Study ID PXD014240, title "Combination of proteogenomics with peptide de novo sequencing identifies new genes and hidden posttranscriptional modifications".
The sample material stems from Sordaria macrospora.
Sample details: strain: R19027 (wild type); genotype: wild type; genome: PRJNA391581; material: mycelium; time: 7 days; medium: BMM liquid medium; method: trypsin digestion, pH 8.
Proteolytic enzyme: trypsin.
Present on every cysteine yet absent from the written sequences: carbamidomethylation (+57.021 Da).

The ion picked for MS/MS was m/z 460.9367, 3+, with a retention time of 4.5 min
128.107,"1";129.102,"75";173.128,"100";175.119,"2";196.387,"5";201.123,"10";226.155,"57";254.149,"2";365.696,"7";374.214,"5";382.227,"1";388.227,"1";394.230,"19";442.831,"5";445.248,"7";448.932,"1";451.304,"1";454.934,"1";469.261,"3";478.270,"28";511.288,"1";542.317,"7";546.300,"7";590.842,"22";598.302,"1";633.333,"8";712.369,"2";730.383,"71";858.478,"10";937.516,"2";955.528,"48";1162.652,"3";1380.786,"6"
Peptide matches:
1. SLPKPKPSTAAQR [very strong]
Chemical formula: C60H105N19O18 | Mass error: -0.2 ppm | Share of listed intensity explained: 81% | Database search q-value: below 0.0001 | Observed mass: 1379.788 Da | Residues whose order the peaks leave open: S1-L2, A11-Q12
Peaks accounted for: {"173.128": "a2", "730.383": "y7", "226.155": "internal PK", "955.528": "y9", "478.270": "y9(2+)", "590.842": "y11(2+)", "394.230": "y11(3+)", "201.123": "b2", "858.478": "y8", "633.333": "y6", "445.248": "y4", "542.317": "y10(2+)", "546.300": "y5", "365.696": "y7(2+)", "1380.786": "precursor", "374.214": "y3", "469.261": "y9-H2O(2+)", "175.119": "y1", "937.516": "y9-H2O", "712.369": "y7-H2O", "451.304": "internal PKPK", "454.934": "precursor-H2O(3+)", "511.288": "internal PKPST"}